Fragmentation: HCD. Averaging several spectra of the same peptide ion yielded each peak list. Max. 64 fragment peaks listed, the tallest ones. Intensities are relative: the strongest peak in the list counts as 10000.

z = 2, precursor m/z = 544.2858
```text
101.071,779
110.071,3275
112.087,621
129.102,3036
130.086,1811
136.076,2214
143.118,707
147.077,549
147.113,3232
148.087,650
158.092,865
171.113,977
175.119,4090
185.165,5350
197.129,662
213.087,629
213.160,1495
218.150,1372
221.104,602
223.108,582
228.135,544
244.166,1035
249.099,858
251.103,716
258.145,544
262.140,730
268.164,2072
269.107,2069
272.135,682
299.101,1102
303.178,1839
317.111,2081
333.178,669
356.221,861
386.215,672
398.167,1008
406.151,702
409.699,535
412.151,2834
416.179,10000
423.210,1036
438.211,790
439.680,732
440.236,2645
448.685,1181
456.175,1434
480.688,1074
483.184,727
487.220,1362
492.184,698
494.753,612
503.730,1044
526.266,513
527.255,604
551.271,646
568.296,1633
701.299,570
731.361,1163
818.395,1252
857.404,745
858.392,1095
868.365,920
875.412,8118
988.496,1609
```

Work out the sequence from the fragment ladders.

A neutral mass of 1086.557 Da follows from the precursor at m/z 544.2858 with charge 2+.

From the C-terminus, the y series, with water plus one proton (19.018) as its origin:
y1 175.119: +156.101 = R
y? 303.178: +128.059 = perhaps Q, or A + G (order unknown)
y? 440.236: +137.058 = H
y? 568.296: +128.060 = Q
y? 731.361: +163.065 = Y
y? 818.395: +87.034 = S
y? 875.412: +57.017 = G
y? 988.496: +113.084 = L/I
MH+ minus the last y ion: 99.07 = V

That gives VLGSYQH{128.059}R; these steps do not settle the rest. Mass does not tell L from I, so L stands for either.

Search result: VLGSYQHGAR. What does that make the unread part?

Gap 128.059 -> GA (128.059)
Total: 1086.557 Da calculated, 1086.557 Da from the precursor.

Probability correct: 0.99
Assigned peaks: Imm-Q 101.071, Imm-H 110.071, Imm-R-NH3 112.087, Imm-Y 136.076, internal LG-CO 143.118, y1-NH3+ 158.092, internal LG 171.113, y1+ 175.119, a2+ 185.165, b2+ 213.160, internal SY-CO 223.108, internal SY 251.103, internal LGS 258.145, y3+ 303.178, y7++ 409.699, y4-NH3+ 423.210, y8++ 438.211, y4+ 440.236, y9++ 494.753, y5-NH3+ 551.271, y5+ 568.296, y6+ 731.361, y7+ 818.395, y8-H2O+ 857.404, y8-NH3+ 858.392, y8+ 875.412, y9+ 988.496